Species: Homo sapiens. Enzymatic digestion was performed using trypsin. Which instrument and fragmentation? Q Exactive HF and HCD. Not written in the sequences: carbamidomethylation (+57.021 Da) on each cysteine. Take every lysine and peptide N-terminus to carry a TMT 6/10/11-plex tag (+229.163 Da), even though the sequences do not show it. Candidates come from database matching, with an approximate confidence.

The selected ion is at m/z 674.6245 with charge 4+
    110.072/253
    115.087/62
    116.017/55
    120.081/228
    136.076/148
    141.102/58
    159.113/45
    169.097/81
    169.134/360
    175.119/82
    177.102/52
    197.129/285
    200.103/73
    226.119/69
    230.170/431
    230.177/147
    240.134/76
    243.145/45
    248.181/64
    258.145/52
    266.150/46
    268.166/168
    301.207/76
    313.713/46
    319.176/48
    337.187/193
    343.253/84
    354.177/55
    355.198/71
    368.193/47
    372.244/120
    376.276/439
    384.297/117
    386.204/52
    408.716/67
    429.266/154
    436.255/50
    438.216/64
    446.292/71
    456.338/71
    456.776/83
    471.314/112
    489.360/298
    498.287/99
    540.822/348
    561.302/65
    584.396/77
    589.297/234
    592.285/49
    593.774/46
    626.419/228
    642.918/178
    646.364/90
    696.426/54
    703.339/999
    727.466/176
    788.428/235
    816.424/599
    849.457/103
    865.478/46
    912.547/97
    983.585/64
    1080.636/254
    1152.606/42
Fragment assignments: 703.339 (b5), 816.424 (b6), 376.276 (y1), 230.170 (intact tag), 169.134 (internal PV-CO), 540.822 (y8++), 489.360 (y2), 197.129 (internal PV), 1080.636 (y8), 110.072 (immonium H), 788.428 (a6), 589.297 (b4), 120.081 (immonium F), 626.419 (y3), 727.466 (y4), 268.166 (internal PVA), 429.266 (b3), 372.244 (b2), 912.547 (y6), 456.776 (y6++), 169.097 (internal PA), 240.134 (internal VAS-H2O), 301.207 (b1), 200.103 (internal AAG), 355.198 (internal PVAS), 226.119 (internal PAG), 561.302 (a4), 983.585 (y7), 141.102 (internal PA-CO), 354.177 (internal PAGQ), 258.145 (internal VAS), 592.285 (internal PAGQTH), 313.713 (y3++), 1152.606 (b10-H2O)
Peptide: AAGCNIPVASVAAGFPAGQTHLK
Probability: 0.99
Modified residues: only the fixed ones
Calculated monoisotopic mass: 2694.4681 Da
Error: +0.3 ppm
Matched intensity: 74%
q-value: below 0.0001
Protein match: Deoxyribose-phosphate aldolase (DERA, Q9Y315)
Residues: 115-137
Protein's organism: Homo sapiens